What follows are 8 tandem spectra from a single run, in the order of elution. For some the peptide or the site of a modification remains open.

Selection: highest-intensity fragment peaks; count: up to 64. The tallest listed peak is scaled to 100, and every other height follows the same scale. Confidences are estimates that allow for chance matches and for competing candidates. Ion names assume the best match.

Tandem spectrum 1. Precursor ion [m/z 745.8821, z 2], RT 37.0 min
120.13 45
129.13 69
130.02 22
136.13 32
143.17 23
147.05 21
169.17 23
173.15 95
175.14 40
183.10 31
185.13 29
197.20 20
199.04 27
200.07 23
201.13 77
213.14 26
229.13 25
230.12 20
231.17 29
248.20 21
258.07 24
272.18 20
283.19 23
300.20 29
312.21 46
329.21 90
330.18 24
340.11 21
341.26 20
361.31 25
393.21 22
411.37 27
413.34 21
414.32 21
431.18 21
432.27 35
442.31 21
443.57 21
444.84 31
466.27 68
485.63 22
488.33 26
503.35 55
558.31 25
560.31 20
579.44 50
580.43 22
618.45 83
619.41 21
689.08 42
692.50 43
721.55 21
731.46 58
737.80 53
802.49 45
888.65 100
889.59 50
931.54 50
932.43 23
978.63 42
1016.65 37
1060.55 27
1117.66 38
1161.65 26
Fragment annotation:
y1: 147.05
y2: 248.20
y3: 361.31
y4: 432.27
y5: 503.35
y6: 618.45
y7: 731.46
y8: 802.49
y9: 931.54
y9++: 466.27
y10: 1060.55
y11: 1161.65
b2: 201.13
b3: 330.18
b4: 431.18
b5: 560.31
y1-H2O: 129.13
y2-NH3: 231.17
b2-H2O: 183.10
b3-H2O: 312.21
b4-H2O: 413.34
a2: 173.15
y6 iso1: 619.41
y9 iso1: 932.43
Putative peptide: LSETEEALN(+0.98)AALTK 0.99

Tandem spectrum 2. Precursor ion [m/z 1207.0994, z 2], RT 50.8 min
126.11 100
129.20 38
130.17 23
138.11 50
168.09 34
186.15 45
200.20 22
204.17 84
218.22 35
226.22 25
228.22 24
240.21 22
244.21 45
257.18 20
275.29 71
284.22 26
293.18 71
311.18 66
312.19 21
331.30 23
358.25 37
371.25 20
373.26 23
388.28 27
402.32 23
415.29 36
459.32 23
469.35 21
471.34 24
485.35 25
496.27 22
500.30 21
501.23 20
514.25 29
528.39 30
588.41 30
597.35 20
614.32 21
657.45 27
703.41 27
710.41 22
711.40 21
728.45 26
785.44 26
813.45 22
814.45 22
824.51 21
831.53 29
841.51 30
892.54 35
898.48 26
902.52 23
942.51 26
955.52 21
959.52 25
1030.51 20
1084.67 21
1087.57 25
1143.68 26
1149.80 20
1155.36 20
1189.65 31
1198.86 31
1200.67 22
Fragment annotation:
y2: 218.22
y3: 331.30
y4: 402.32
y5: 588.41
y6: 703.41
y7: 831.53
y8: 959.52
y9: 1087.57
y10: 1200.67
y19++: 1149.80
b2: 244.21
b3: 358.25
b4: 471.34
b6: 728.45
b7: 841.51
b8: 955.52
b9: 1084.67
y1-H2O: 129.20
y2-H2O: 200.20
y8-NH3: 942.51
b2-H2O: 226.22
b6-H2O: 710.41
b7-NH3: 824.51
y7-H2O or a7: 813.45
Putative peptide: DKNIEQLNEELQQQDE(+57.02)AIAK 0.45; or DKNIEQLNEELQQQDEAIAK(+57.02) 0.20; or DKNIEQLNEELQQQD(+57.02)EAIAK 0.05; or other 0.30

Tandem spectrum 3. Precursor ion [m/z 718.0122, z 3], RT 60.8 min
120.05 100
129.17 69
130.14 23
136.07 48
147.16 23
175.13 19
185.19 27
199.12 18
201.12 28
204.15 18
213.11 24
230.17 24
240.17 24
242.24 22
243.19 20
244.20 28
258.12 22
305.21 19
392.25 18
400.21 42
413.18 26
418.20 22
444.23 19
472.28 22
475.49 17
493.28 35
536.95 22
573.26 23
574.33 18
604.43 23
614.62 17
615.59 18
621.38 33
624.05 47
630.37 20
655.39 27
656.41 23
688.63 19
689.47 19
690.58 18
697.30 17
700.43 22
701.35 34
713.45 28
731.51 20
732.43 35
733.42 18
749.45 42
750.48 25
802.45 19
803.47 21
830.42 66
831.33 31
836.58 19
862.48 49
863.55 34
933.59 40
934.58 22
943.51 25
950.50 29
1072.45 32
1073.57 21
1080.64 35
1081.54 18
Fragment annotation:
y1: 147.16
y2: 204.15
y3: 305.21
y5: 493.28
y6: 621.38
y7: 749.45
y8: 862.48
y9: 933.59
y10: 1080.64
b2: 258.12
b3: 418.20
b5: 630.37
b6: 701.35
b8: 943.51
b9: 1072.45
b9++: 536.95
y7-NH3: 732.43
b2-H2O: 240.17
b3-H2O: 400.21
a2: 230.17
a1 or y1-H2O: 129.17
b7 or b14++: 830.42
imm(F): 120.05
y7-NH3 iso1: 733.42
y7 iso1: 750.48
y8 iso1: 863.55
y9 iso1: 934.58
b9 iso1: 1073.57
y10 iso1: 1081.54
Putative peptide: (+57.02)-VTC(+57.02)PDAELEFAIQQSTTGK 0.65; or other 0.35

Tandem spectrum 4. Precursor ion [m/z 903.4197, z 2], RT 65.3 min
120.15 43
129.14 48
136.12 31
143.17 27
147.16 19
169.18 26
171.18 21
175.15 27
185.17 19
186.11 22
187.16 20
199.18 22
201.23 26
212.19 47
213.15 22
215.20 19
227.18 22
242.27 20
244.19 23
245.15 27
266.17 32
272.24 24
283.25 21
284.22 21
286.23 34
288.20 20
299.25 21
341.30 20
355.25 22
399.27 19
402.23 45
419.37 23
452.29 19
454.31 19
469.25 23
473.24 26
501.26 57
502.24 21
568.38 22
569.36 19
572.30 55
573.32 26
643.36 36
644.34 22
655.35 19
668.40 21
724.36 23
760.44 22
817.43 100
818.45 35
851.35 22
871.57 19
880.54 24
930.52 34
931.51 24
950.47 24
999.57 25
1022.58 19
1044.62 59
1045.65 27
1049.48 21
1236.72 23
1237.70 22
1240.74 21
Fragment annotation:
y1: 175.15
y2: 272.24
y3: 419.37
y6: 817.43
y7: 930.52
y8: 1044.62
y9++: 572.30
b2: 171.18
b3: 286.23
y3-NH3: 402.23
a2: 143.17
imm(F): 120.15
y6 iso1: 818.45
y7 iso1: 931.51
y8 iso1: 1045.65
Putative peptide: GLDFDDVNLPED(+57.02)FPR 0.40; or GLDFDDVNLPE(+57.02)DFPR 0.35; or other 0.25

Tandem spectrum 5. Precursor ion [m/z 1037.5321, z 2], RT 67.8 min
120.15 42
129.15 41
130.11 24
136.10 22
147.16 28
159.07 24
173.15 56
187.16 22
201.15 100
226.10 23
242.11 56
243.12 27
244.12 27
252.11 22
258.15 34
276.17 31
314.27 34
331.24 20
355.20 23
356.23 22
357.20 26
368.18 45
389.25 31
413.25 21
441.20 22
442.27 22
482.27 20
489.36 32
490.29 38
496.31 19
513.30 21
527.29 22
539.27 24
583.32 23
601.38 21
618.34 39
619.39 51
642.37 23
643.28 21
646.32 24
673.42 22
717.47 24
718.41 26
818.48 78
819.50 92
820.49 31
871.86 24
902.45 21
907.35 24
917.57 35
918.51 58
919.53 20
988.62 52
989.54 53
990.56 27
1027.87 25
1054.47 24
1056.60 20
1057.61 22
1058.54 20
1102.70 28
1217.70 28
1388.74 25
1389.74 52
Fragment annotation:
y1: 147.16
y2: 276.17
y3: 389.25
y4: 490.29
y5: 619.39
y6: 718.41
y7: 819.50
y8: 918.51
y9: 989.54
y10: 1102.70
y11: 1217.70
y13: 1389.74
b2: 201.15
b3: 314.27
b4: 442.27
y1-H2O: 129.15
y2-H2O: 258.15
y5-H2O: 601.38
b5-NH3: 539.27
a2: 173.15
y7 iso1: 820.49
y8 iso1: 919.53
y9 iso1: 990.56
Putative peptide: SLLQNEGDDLAVTVETLQ(+0.98)K 0.99

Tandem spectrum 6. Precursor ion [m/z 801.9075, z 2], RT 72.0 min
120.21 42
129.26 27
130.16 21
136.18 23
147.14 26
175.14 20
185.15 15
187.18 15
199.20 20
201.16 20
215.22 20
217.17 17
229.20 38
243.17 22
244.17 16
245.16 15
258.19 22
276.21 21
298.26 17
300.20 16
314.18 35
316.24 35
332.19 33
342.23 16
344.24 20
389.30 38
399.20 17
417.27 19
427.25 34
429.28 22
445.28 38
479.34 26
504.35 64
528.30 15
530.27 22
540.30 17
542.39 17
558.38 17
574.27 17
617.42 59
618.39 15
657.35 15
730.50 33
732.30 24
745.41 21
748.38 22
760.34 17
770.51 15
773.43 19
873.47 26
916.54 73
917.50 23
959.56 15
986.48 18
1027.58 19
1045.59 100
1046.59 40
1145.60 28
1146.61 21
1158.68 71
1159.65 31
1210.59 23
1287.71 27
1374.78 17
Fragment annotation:
y1: 147.14
y2: 276.21
y3: 389.30
y4: 504.35
y5: 617.42
y6: 730.50
y8: 916.54
y9: 1045.59
y10: 1158.68
y11: 1287.71
y12: 1374.78
y13++: 745.41
b2: 229.20
b3: 316.24
b4: 445.28
b5: 558.38
b8: 873.47
b9: 986.48
y1-H2O: 129.26
y2-H2O: 258.19
y9-H2O: 1027.58
b3-H2O: 298.26
b4-H2O: 427.25
b5-H2O: 540.30
a2: 201.16
a4: 417.27
a5: 530.27
y5 iso1: 618.39
y8 iso1: 917.50
y9 iso1: 1046.59
y10 iso1: 1159.65
Putative peptide: LN(+0.98)SELEDAIIDLEK 0.99

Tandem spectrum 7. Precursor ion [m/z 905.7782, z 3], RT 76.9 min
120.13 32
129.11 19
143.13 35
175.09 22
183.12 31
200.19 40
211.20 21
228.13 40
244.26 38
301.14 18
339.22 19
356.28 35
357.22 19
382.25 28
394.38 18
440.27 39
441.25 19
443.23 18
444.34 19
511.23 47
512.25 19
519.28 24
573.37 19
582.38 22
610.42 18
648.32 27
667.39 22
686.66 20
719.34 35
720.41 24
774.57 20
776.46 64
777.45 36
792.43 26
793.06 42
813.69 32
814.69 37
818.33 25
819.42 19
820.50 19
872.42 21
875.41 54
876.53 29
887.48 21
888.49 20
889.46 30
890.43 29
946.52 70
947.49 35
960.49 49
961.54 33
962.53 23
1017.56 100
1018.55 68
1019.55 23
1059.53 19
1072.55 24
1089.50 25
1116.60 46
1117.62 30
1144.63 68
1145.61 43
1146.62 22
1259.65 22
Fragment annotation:
y1: 175.09
y4: 519.28
y5: 648.32
y6: 776.46
y7: 875.41
y8: 946.52
y9: 1017.56
y10: 1116.60
b2: 228.13
b3: 356.28
b4: 443.23
b6: 719.34
b10: 1089.50
b2-NH3: 211.20
b3-NH3: 339.22
b5-NH3: 573.37
b8-H2O: 887.48
b10-NH3: 1072.55
a2: 200.19
imm(F): 120.13
y6 iso1: 777.45
y7 iso1: 876.53
y8 iso1: 947.49
y10 iso1: 1117.62
Putative peptide: NLQSFEADLAPLGNEVAAVQEE(+57.02)ASR 0.60; or NLQSFEADLAPLGNEVAAVQE(+57.02)EASR 0.10; or other 0.30

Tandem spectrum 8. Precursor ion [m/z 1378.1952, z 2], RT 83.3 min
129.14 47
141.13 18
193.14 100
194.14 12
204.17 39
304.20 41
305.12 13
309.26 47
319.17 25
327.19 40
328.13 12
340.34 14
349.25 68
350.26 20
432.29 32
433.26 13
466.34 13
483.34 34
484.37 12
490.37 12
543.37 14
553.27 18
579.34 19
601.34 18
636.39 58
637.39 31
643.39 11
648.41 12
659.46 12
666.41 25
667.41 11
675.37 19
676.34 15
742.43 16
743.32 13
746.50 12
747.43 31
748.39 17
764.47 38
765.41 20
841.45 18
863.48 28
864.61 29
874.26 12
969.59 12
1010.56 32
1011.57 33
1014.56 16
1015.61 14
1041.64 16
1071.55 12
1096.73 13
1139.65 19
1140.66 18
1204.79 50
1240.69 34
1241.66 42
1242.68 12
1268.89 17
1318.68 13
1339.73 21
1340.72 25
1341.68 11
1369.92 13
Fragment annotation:
y2: 204.17
y3: 319.17
y4: 432.29
y5: 579.34
y6: 636.39
y7: 764.47
y8: 863.48
y9: 1010.56
y10: 1139.65
y11: 1240.69
y12: 1339.73
b2: 349.25
b5: 675.37
b8: 1014.56
y1-H2O: 129.14
y7-H2O: 746.50
y7-NH3: 747.43
a1: 193.14
b2 iso1: 350.26
y6 iso1: 637.39
y7-NH3 iso1: 748.39
y7 iso1: 765.41
Putative peptide: (+57.02)-YKPTQPEISSEVVTEFVQGFLDGK 0.60; or other 0.40

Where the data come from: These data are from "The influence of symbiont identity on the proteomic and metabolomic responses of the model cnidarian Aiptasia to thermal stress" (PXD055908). organism=Exaiptasia diaphana. Sample details: material: host tissue fraction (symbionts removed). The peptides result from digestion with trypsin. Instrument: Orbitrap Fusion Lumos (fragmentation by HCD). The fragment scans are low resolution (about ±0.5 m/z).